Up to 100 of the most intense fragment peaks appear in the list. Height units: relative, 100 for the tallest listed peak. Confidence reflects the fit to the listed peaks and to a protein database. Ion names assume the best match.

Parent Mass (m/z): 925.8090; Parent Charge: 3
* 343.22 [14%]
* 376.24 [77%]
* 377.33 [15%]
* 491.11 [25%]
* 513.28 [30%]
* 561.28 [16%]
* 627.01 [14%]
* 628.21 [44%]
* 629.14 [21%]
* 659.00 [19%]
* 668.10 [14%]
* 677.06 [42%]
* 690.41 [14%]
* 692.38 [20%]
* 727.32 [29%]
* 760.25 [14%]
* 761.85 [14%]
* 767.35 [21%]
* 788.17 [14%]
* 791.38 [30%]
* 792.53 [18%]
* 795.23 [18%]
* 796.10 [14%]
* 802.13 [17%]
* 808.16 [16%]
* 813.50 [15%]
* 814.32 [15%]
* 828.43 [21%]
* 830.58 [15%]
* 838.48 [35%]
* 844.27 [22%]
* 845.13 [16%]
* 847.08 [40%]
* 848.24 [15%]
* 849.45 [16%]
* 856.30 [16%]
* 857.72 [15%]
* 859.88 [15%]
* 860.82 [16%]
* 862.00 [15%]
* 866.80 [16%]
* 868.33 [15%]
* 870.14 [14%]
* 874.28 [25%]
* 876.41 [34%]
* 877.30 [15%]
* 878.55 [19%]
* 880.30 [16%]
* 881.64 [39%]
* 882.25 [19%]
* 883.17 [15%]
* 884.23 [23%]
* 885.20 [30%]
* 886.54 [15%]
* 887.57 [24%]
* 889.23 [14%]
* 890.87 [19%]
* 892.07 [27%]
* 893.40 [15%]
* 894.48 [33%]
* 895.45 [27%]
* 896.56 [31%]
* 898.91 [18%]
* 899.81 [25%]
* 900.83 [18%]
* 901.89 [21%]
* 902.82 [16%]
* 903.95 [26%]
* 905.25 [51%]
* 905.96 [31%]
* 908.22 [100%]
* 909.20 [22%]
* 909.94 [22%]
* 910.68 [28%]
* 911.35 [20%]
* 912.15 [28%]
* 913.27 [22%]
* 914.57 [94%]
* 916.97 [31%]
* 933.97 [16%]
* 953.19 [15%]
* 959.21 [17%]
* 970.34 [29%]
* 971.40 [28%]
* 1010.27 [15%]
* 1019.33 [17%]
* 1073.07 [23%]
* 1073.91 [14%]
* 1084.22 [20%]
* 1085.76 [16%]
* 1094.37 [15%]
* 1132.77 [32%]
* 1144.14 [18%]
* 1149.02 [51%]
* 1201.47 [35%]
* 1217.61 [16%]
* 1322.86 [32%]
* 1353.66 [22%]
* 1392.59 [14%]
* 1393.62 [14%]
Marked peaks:
343.22 b1
376.24 y1
377.33 y1 13C
491.11 y2
628.21 y3
629.14 y3 13C
692.38 y9(2+)
727.32 y4
791.38 b5
792.53 b5 13C
814.32 y11(2+)
847.08 b12(2+)
856.30 y5
894.48 b13-H2O(2+)
970.34 y6
1019.33 b7
1392.59 b10
1393.62 b10 13C
Peptide candidates:
#1 (tmt)-IFGEDEVELMNWLNEVHDK(tmt) 0.99
Calculated mass: 2774.3991 Da
Matched intensity: 20%
Bond coverage: 12 of 18
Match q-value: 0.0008
Protein's organism: Homo sapiens
Observed mass: 2774.405 Da
Residues the ladder does not order: F2-D5, E6-V7, L9-M10, N11-W12

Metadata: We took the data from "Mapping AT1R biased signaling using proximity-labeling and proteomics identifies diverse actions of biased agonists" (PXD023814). Sample source (organism): Homo sapiens. Proteolytic enzyme: trypsin. Fragmentation was carried out by CID. MS2 resolution: low (0.5 m/z tolerance).